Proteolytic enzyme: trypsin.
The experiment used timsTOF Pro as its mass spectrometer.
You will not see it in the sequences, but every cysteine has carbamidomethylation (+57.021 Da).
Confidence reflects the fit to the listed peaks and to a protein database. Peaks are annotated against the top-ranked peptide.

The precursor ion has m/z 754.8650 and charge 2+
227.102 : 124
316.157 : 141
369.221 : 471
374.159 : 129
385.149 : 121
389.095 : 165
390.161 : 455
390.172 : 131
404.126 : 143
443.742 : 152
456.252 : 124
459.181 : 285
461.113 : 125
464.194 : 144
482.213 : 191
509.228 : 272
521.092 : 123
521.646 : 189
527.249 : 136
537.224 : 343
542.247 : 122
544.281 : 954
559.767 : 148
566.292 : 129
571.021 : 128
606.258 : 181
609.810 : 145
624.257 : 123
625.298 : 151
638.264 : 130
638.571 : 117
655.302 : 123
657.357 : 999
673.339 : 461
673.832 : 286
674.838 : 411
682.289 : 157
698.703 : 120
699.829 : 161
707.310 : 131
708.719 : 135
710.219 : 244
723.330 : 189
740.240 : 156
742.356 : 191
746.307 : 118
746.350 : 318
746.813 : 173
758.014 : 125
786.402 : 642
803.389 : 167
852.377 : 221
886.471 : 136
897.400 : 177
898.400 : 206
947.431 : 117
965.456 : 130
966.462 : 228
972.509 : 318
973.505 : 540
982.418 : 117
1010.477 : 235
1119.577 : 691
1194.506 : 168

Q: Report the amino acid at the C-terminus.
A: The residue is arginine (R).

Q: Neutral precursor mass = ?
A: 1507.715 Da = 2 × (m/z − 1.00728).

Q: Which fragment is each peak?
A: 544.281 [y5], 657.357 [y6 +L], 786.402 [y7 +E], 972.509 [y9 +SV], 1119.577 [y10 +F], 673.339 [y12(2+) +PE], 390.161 [b3 +YPE], 537.224 [b4 +F], 624.257 [b5 +S], 723.330 [b6 +V], 852.377 [b7 +E], 965.456 [b8 +L], 316.157 [y3-17], 527.249 [y5-17], 606.258 [b5-18], 947.431 [b8-18], 746.350 [prec-17(2+)], 227.102 [PE internal]

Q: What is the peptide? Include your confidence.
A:
1. YPEFSVELPNTGR | almost certain, 99%

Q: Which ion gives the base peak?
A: The ion y6 accounts for m/z 657.357: the last 6 residues (LPNTGR), charge 1+.

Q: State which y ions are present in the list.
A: y5, y6, y7, y9, y10 and y12.

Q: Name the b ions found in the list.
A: b3, b4, b5, b6, b7 and b8.